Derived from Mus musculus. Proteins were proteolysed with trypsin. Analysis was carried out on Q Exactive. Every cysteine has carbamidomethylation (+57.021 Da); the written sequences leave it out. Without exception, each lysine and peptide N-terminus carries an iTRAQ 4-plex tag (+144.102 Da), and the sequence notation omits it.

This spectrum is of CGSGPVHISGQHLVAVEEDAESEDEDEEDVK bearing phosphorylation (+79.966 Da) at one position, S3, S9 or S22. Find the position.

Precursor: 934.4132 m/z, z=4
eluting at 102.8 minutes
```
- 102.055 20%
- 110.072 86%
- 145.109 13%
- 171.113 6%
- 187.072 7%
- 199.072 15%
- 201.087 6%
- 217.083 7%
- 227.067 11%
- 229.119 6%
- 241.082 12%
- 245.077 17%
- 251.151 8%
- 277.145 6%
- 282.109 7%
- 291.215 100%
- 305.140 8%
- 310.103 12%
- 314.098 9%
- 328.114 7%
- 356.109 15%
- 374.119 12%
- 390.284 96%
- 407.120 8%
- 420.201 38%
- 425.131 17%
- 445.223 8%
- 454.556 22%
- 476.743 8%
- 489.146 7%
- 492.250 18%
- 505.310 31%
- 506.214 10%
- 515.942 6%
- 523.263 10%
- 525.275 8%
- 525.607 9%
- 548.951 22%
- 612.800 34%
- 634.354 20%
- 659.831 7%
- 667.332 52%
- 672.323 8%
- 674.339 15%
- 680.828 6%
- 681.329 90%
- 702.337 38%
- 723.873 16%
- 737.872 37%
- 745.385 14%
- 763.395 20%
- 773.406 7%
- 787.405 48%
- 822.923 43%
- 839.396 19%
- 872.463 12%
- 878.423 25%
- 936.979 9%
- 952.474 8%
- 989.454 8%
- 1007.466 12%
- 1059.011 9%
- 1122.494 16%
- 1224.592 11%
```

Ion evidence (b12^2 at 681.329, b14^2 at 787.405 and b15^2 at 822.923) fits S22, not S9. Compatible with b12^2 at 681.329, b14^2 at 787.405 and b15^2 at 822.923: S22. Not compatible: S3. The position is S22, as in CGSGPVHISGQHLVAVEEDAES[Phospho]EDEDEEDVK.

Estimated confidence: almost certain
Labelled peaks:
291.215  y1
390.284  y2
505.310  y3
634.354  y4
763.395  y5
878.423  y6
1007.466  y7
1122.494  y8
305.140  b1
506.214  b4
702.337  b6
839.396  b7
420.201  b7^2
952.474  b8
476.743  b8^2
1224.592  b11
612.800  b11^2
681.329  b12^2
454.556  b12^3
737.872  b13^2
492.250  b13^3
787.405  b14^2
525.275  b14^3
822.923  b15^2
548.951  b15^3
872.463  b16^2
936.979  b17^2
1059.011  b19^2
745.385  y5-18
989.454  y7-18
672.323  b12-18^2
277.145  a1
674.339  a6
171.113  internal VA
187.072  internal DA
201.087  internal AE
217.083  internal ED-28
227.067  internal ED-18
229.119  internal VE
245.077  internal ED
251.151  internal HI
356.109  internal EED-18
374.119  internal EED
489.146  internal EDED
102.055  imm(E)
110.072  imm(H)
145.109  intact tag
525.607  b14^3 M+1